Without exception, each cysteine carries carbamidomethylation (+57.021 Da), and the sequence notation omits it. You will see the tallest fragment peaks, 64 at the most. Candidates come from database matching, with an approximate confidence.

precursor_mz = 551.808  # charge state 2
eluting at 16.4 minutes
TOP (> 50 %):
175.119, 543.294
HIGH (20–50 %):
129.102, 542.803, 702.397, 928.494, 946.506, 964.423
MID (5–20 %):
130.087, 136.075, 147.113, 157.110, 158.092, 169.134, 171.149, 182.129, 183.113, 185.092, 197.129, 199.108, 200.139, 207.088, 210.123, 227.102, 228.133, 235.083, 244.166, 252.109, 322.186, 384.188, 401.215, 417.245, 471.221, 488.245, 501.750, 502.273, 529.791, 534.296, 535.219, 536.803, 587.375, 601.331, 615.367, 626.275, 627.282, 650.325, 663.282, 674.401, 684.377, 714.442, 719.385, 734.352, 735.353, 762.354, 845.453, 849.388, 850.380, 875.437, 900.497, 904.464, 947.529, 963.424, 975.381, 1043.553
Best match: RTMIISPER, confident, 99%
Species: Homo sapiens
Residues the ladder does not order: M3-I4, P7-E8
Fragment assignments: 157.11 [y1-H2O] | 158.09 [y1-NH3] | 175.12 [y1] | 185.09 [int(SP)] | 199.11 [int(PE-CO)] | 227.10 [int(PE)] | 384.19 [y3-NH3] | 401.22 [y3] | 471.22 [y4-NH3] | 488.25 [y4] | 502.27 [b4] | 542.80 [precursor-H2O 2+] | 543.29 [precursor-NH3 2+] | 587.38 [a5] | 601.33 [y5] | 615.37 [b5] | 674.40 [a6] | 684.38 [b6-H2O] | 702.40 [b6] | 845.45 [y7] | 900.50 [a8] | 928.49 [b8] | 946.51 [y8]

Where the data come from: The specimen is from Homo sapiens. Protein cleavage by trypsin. Recorded with HCD fragmentation (instrument: Orbitrap Exploris 480).